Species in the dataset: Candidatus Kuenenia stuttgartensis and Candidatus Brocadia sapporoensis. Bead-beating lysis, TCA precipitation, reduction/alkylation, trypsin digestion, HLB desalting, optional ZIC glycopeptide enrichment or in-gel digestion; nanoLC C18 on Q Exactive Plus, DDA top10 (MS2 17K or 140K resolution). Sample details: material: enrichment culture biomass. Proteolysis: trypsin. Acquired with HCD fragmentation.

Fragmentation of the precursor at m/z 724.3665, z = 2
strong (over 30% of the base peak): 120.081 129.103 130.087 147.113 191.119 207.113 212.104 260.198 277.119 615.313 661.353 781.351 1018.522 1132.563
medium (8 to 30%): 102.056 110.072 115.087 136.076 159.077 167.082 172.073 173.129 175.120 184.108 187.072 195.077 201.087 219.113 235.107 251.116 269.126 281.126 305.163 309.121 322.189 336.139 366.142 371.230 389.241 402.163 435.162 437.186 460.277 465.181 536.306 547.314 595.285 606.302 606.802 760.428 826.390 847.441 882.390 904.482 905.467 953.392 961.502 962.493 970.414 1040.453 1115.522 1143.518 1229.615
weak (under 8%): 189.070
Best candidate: AFPNGGGSVNSAEIK
Certainty: 0.99
Mass error: +5.6 ppm
Matched intensity: 62%
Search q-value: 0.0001
Precursor neutral mass: 1446.718 Da
Order taken from the database: A1-F2, G7-S8
Ion assignments:
120.08 immonium F
212.10 internal PN
260.20 y2+
1018.52 y11+
147.11 y1+
191.12 a2+
1132.56 y12+
129.10 y1-H2O+
615.31 y13++
130.09 y1-NH3+
661.35 y6+
269.13 internal PNG
184.11 internal PN-CO
961.50 y10+
547.31 y5+
760.43 y7+
371.23 y3-H2O+
904.48 y9+
219.11 b2+
389.24 y3+
1229.62 y13+
606.80 y13-NH3++
402.16 internal NSAE
102.06 immonium E
606.30 y13-H2O++
460.28 y4+
159.08 internal SA
201.09 internal AE
172.07 internal NG